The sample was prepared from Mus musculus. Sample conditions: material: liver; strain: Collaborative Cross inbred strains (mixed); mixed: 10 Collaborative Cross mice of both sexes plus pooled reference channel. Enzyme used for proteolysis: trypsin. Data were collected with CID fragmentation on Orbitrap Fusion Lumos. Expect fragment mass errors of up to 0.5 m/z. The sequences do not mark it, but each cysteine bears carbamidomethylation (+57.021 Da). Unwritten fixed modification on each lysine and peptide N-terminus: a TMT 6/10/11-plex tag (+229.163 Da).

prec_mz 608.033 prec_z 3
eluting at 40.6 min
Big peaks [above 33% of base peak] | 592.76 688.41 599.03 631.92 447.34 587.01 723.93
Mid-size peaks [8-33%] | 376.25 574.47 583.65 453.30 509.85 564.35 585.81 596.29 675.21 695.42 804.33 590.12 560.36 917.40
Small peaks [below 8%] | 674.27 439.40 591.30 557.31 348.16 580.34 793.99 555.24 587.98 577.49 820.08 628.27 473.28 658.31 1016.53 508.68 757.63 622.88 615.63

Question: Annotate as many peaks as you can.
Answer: y1 at 376.25, y2 at 447.34, y3 at 560.36, y4 at 675.21, y5 at 804.33, y6 at 917.40, y8^2 at 564.35, y9^2 at 628.27, b4 at 695.42, b4^2 at 348.16, b6^2 at 453.30, b7^2 at 509.85, b8^2 at 574.47, b9^2 at 631.92, b10^2 at 688.41, b11^2 at 723.93, y4-NH3 at 658.31, b9-H2O^2 at 622.88

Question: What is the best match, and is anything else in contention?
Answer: LHSQPILEDLAK (confident)

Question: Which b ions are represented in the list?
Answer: b4, b6, b7, b8, b9, b10 and b11.

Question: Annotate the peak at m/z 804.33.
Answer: Identity of m/z 804.33: y5 - the last 5 residues (EDLAK), charge 1+.

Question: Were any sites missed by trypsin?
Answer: None present.

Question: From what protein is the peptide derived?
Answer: DNA-directed RNA polymerase, mitochondrial (Polrmt, Q8BKF1), residues 1144 to 1155.